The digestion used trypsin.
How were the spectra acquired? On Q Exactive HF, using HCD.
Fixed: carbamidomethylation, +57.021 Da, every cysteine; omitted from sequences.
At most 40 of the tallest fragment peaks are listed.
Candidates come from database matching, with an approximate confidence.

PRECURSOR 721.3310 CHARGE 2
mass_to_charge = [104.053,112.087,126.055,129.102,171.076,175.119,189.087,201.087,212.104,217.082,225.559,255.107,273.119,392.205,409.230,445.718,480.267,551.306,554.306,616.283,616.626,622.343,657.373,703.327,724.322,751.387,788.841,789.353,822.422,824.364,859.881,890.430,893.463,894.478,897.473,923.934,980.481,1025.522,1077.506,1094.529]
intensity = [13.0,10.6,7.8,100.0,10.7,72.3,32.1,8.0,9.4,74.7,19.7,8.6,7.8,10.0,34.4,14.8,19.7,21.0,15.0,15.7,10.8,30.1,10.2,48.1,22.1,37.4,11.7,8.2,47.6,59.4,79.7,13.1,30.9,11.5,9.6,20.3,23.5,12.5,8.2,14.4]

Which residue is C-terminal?
Arginine [R].

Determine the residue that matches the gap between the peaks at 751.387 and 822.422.
For a gap of 71.035, the match is alanine (A), with residue mass 71.037.

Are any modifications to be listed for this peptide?
No, none.

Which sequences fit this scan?
SEMNSAAEAAAPHR (99%)

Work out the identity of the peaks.
175.119	y(1)
409.230	y(3)
480.267	y(4)
551.306	y(5)
622.343	y(6)
751.387	y(7)
822.422	y(8)
893.463	y(9)
980.481	y(10)
1094.529	y(11)
217.082	b(2)
392.205	y(3)-NH3
1077.506	y(11)-NH3
189.087	a(2)
201.087	int(AE)
255.107	int(NSA-H2O)
273.119	int(NSA)
104.053	immonium M
112.087	immonium R-NH3